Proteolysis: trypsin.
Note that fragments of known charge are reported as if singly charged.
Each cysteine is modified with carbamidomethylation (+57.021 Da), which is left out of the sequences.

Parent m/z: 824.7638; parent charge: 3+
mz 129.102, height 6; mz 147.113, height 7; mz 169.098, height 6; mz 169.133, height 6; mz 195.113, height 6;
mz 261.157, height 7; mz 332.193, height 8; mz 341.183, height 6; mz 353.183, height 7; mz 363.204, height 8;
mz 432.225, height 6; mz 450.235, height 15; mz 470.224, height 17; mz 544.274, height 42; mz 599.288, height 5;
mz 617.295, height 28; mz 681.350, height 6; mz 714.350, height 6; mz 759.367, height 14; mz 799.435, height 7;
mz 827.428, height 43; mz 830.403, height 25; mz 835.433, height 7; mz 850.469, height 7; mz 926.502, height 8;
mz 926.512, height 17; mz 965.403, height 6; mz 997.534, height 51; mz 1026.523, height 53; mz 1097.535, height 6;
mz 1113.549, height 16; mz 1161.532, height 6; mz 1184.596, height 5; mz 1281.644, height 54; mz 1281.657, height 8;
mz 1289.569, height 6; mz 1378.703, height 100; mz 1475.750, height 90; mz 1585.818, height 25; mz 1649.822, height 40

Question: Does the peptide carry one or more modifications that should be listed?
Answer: No, none to report.

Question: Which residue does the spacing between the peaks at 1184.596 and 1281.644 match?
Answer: Observed difference: 97.048. Matching residue: proline (P). Residue mass: 97.053.

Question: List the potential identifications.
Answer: FPTAAEPLVAPPPASPVASQPDANK
Est. probability: 99%
Alternatives: -

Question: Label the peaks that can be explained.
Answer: y1 at 147.11, y2 at 261.16, y3 at 332.19, y5 at 544.27, y7 at 759.37, y8 at 830.40, y10 at 1026.52, y11 at 1113.55, y12 at 1184.60, y13 at 1281.64, y14 at 1378.70, y15 at 1475.75, b6 at 617.30, b7 at 714.35, b8 at 827.43, b9 at 926.50, b10 at 997.53, y1-H2O at 129.10, b6-H2O at 599.29, a8 at 799.44, internal-AP at 169.10, internal-PP at 195.11, internal-PTAA at 341.18, internal-PPAS at 353.18, internal-APPP at 363.20, internal-PPPAS at 450.24, internal-PTAAE at 470.22

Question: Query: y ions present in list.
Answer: y1, y2, y3, y5, y7, y8, y10, y11, y12, y13, y14 and y15.

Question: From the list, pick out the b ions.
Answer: b6, b7, b8, b9 and b10.

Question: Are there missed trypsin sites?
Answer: No site was missed.

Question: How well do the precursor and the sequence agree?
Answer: Theoretical m/z = 824.7638, thus error = 0.0 ppm.